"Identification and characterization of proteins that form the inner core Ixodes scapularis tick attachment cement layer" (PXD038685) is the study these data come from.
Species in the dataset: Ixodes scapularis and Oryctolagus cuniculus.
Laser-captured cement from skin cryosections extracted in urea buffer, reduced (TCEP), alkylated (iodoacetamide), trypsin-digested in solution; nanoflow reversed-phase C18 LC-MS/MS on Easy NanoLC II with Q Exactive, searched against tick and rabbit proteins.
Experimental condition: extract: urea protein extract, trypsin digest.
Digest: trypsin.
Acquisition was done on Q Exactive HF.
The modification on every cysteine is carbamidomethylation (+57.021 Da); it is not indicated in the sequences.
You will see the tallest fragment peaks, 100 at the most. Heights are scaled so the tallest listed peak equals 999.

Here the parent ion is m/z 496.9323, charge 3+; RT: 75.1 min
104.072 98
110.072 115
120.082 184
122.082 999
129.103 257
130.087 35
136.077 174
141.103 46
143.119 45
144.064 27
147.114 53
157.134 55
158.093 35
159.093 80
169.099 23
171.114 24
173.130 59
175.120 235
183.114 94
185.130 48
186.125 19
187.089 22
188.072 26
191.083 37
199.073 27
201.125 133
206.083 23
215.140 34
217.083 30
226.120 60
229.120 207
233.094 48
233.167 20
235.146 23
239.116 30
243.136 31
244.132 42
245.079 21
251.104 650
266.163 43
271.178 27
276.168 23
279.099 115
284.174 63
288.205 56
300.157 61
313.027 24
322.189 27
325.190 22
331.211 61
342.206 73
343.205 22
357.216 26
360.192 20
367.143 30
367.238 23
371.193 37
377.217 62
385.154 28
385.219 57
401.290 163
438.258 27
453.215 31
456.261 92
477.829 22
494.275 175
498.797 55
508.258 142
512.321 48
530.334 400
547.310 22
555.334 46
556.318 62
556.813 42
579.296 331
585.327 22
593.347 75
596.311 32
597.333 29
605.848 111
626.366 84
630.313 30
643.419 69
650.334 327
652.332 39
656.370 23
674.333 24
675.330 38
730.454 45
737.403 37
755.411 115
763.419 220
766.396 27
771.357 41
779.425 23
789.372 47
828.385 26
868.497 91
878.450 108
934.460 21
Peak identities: 147.114 -> y1 +K | 284.174 -> y2 +H | 385.219 -> y3 +T | 456.261 -> y4 +A | 555.334 -> y5 +V | 626.366 -> y6 +A | 755.411 -> y7 +E | 868.497 -> y8 +L | 498.797 -> y9 2+ +K | 556.318 -> y10 2+ +D | 605.848 -> y11 2+ +V | 279.099 -> b2 +DY | 934.460 -> b8 | 129.103 -> y1-H2O | 130.087 -> y1-NH3 | 266.163 -> y2-H2O | 737.403 -> y7-H2O | 547.310 -> y10-H2O 2+ | 597.333 -> y11-NH3 2+ | 508.258 -> b9-H2O 2+ | 251.104 -> a2 | 300.157 -> int(EAV) | 357.216 -> int(DKL) | 371.193 -> int(EAVA) | 110.072 -> Imm-H | 136.077 -> Imm-Y
Proposed peptide: DYVDKLEAVATHK (confidence 99%)
Calculated mass: 1487.7620 Da; Matched intensity: 31%; Bonds covered: 11 of 12; Measured neutral mass: 1487.775 Da
Further peaks fit a co-eluting peptide: IDLAAMTTR (2+, m/z 496.27): 175.120 -> y1 | 229.120 -> b2 | 276.168 -> y2 | 342.206 -> b3 | 377.217 -> y3 | 579.296 -> y5 | 650.334 -> y6 | 763.419 -> y7 | 878.450 -> y8